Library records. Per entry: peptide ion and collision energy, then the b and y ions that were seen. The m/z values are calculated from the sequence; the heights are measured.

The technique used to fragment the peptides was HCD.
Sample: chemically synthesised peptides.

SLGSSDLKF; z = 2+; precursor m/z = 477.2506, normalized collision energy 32
mass=166.086;height=7 y1,
mass=201.123;height=50 b2,
mass=258.145;height=9 b3,
mass=294.181;height=44 y2,
mass=345.177;height=2 b4,
mass=348.682;height=1 y6²⁺,
mass=407.265;height=19 y3,
mass=432.209;height=24 b5,
mass=433.735;height=1 y8²⁺,
mass=522.292;height=4 y4,
mass=547.236;height=1 b6,
mass=609.324;height=8 y5,
mass=660.320;height=1 b7,
mass=696.356;height=8 y6,
mass=753.378;height=100 y7,
mass=866.462;height=2 y8

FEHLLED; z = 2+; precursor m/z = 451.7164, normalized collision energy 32
mass=134.045;height=82 y1,
mass=263.087;height=6 y2,
mass=414.177;height=100 b3,
mass=527.261;height=55 b4,
mass=640.345;height=31 b5,
mass=769.388;height=7 b6

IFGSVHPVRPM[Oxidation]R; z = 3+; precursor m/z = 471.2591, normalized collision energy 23
mass=175.119;height=1 y1,
mass=261.160;height=10 b2,
mass=318.181;height=1 b3,
mass=386.218;height=2 y6²⁺,
mass=405.213;height=1 b4,
mass=454.748;height=4 y7²⁺,
mass=504.282;height=3 b5,
mass=504.282;height=3 y8²⁺,
mass=547.798;height=4 y9²⁺,
mass=575.308;height=1 y4,
mass=576.309;height=100 y10²⁺,
mass=641.341;height=2 b6,
mass=649.843;height=44 y11²⁺,
mass=771.429;height=1 y6

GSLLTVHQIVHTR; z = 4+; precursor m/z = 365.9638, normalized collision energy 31
mass=145.061;height=14 b2,
mass=175.119;height=20 y1,
mass=207.116;height=12 y3²⁺,
mass=276.167;height=16 y2,
mass=297.503;height=11 y7³⁺,
mass=364.209;height=6 y9³⁺,
mass=413.226;height=39 y3,
mass=445.751;height=100 y7²⁺,
mass=495.286;height=9 y8²⁺,
mass=512.294;height=37 y4,
mass=545.809;height=20 y9²⁺,
mass=602.352;height=6 y10²⁺,
mass=625.378;height=48 y5,
mass=753.437;height=78 y6,
mass=890.495;height=24 y7,
mass=989.564;height=6 y8

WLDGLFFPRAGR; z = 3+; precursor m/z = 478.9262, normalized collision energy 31
mass=175.119;height=2 y1,
mass=232.140;height=1 y2,
mass=278.669;height=2 y5²⁺,
mass=300.171;height=2 b2,
mass=303.178;height=1 y3,
mass=352.204;height=3 y6²⁺,
mass=415.198;height=1 b3,
mass=425.738;height=10 y7²⁺,
mass=482.280;height=3 y8²⁺,
mass=510.791;height=65 y9²⁺,
mass=556.331;height=3 y5,
mass=568.304;height=100 y10²⁺,
mass=624.846;height=59 y11²⁺,
mass=630.830;height=1 b11²⁺,
mass=703.400;height=1 y6,
mass=850.468;height=1 y7

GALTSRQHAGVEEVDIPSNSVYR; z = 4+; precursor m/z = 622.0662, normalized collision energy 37
mass=129.066;height=3 b2,
mass=175.119;height=13 y1,
mass=242.150;height=4 b3,
mass=338.182;height=6 y2,
mass=411.709;height=38 y7²⁺,
mass=426.228;height=8 b8²⁺,
mass=437.251;height=6 y3,
mass=461.746;height=13 b9²⁺,
mass=490.257;height=31 b10²⁺,
mass=524.283;height=14 y4,
mass=539.791;height=20 b11²⁺,
mass=586.331;height=6 b6,
mass=604.313;height=41 b12²⁺,
mass=638.326;height=26 y5,
mass=668.834;height=69 b13²⁺,
mass=714.389;height=6 b7,
mass=718.368;height=10 b14²⁺,
mass=725.358;height=56 y6,
mass=775.882;height=87 b15²⁺,
mass=822.410;height=100 y7,
mass=832.424;height=3 b16²⁺,
mass=851.448;height=19 b8,
mass=922.485;height=14 b9,
mass=935.495;height=4 y8,
mass=979.507;height=5 b10,
mass=1078.575;height=4 b11

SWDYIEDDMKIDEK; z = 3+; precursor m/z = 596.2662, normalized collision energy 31
mass=147.113;height=22 y1,
mass=274.119;height=100 b2,
mass=276.155;height=56 y2,
mass=382.205;height=9 y6²⁺,
mass=389.146;height=34 b3,
mass=391.182;height=19 y3,
mass=439.718;height=4 y7²⁺,
mass=497.232;height=9 y8²⁺,
mass=504.266;height=21 y4,
mass=552.209;height=2 b4,
mass=561.753;height=29 y9²⁺,
mass=618.295;height=60 y10²⁺,
mass=632.361;height=15 y5,
mass=665.293;height=1 b5,
mass=699.826;height=39 y11²⁺,
mass=757.340;height=94 y12²⁺,
mass=763.402;height=19 y6,
mass=878.429;height=18 y7,
mass=993.456;height=45 y8,
mass=1122.498;height=77 y9,
mass=1235.582;height=22 y10